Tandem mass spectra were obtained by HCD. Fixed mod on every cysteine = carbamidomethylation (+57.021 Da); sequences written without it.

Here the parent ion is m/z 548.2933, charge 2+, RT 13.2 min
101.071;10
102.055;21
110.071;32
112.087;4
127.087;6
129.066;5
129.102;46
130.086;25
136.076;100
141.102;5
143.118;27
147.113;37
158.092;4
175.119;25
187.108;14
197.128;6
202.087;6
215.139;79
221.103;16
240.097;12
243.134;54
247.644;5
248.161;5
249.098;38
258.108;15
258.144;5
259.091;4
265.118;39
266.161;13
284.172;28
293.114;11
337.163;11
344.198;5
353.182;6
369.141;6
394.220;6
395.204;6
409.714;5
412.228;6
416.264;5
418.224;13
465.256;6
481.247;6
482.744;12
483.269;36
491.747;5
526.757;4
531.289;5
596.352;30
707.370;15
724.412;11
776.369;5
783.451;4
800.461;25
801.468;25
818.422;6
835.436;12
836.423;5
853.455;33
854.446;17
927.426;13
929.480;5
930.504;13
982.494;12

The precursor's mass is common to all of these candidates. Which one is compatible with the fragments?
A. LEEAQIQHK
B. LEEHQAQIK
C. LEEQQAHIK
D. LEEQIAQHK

D; LEEQIAQHK. Compare the matched b and y ions: 8 for A, 6 for B, 7 for C and 10 for D.

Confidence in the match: confident
Matched peaks: imm. Q (101.071), imm. E (102.055), imm. H (110.071), y1-H2O (129.102), y1-NH3 (130.086), y1 (147.113), a2 (215.139), int EQ-H2O (240.097), b2 (243.134), int EQ (258.108), int EE (259.091), y2-H2O (266.161), y2 (284.172), int AQH (337.163), y3-H2O (394.220), y3-NH3 (395.204), y3 (412.228), y7-H2O^2 (418.224), y4-H2O (465.256), y8-H2O^2 (482.744), y4 (483.269), y8^2 (491.747), y5 (596.352), y6 (724.412), y7-H2O (835.436), y7-NH3 (836.423), y7 (853.455), y8 (982.494)